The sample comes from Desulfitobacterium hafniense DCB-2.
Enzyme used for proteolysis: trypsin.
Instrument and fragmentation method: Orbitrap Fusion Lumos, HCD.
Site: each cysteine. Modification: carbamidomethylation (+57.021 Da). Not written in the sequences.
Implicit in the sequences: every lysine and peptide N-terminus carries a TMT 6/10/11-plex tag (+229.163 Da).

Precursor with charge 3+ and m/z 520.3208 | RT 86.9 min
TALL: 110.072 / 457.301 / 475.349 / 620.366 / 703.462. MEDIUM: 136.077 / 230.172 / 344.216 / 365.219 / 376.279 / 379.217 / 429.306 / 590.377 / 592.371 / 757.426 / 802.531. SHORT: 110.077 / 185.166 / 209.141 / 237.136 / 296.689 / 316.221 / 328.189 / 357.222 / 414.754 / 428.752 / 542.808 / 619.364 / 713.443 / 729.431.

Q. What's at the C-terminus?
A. Lysine (K).

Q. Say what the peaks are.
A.
b3: 620.37
imm H: 110.07
b2: 457.30
y4: 703.46
y2: 475.35
y3: 590.38
b4^2: 379.22
y1: 376.28
b1: 344.22
b4: 757.43
a3: 592.37
imm Y: 136.08
tag ion: 230.17
y5: 802.53
a2: 429.31
a4: 729.43
int HV-28: 209.14
b5^2: 428.75
b7^2: 542.81
int HV: 237.14
a1: 316.22
int VLD: 328.19

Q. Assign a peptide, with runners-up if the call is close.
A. NLYHVLDVK (0.99)

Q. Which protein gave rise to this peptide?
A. NADPH-dependent FMN reductase (Dhaf_2817, B8FXC2), residues 150 to 158.

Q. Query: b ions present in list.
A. b1, b2, b3, b4, b5 and b7.